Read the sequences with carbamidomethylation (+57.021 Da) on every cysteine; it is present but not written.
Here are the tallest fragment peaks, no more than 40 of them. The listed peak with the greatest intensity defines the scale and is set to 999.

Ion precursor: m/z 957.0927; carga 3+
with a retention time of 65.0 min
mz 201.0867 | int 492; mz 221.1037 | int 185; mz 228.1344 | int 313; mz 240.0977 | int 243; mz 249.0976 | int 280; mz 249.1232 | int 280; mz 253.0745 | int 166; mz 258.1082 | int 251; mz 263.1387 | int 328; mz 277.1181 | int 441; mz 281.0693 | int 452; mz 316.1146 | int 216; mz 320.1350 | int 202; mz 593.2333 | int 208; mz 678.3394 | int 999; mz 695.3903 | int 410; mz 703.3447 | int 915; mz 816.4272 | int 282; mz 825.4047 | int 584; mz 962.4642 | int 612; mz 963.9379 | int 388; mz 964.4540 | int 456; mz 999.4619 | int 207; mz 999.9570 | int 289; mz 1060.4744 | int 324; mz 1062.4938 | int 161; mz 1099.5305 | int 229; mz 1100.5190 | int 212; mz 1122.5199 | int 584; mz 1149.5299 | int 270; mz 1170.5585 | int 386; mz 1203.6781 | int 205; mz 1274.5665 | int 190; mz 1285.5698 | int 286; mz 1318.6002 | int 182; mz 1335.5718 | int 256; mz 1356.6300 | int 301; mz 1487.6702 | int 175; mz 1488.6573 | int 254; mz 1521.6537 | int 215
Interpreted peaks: 201.0867 b2; 258.1082 internal ADA; 316.1146 internal GEE; 678.3394 y6; 825.4047 y7; 962.4642 y8; 963.9379 y18^2; 999.4619 y19^2; 999.9570 y19^2+i; 1099.5305 y9; 1170.5585 y10; 1274.5665 b25^2; 1285.5698 y11; 1356.6300 y12; 1487.6702 y13
Match: AEVGEEEQAGGPDLMADAHHFPMAGFR
Match confidence: strong
Formula: C123H181N35O41S2; Theoretical neutral mass: 2868.2596 Da; Explained intensity: 42%; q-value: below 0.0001; Protein: Uncharacterized protein (CT47C1, A0AC11C505); Residues: 71-97; Protein's organism: Ovis aries
Another precursor seems to contribute: FEIGEGESMDLPCGLEK, charge 2, m/z 955.93; its peaks: 277.1181 b2; 703.3447 y6; 816.4272 y7; 1062.4938 y9; 1149.5299 y10; 1521.6537 y14

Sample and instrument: The sample material stems from Ovis aries. Recorded for this sample: strain: hair sheep. The sample was digested using trypsin. Analysis was carried out on Q Exactive Plus.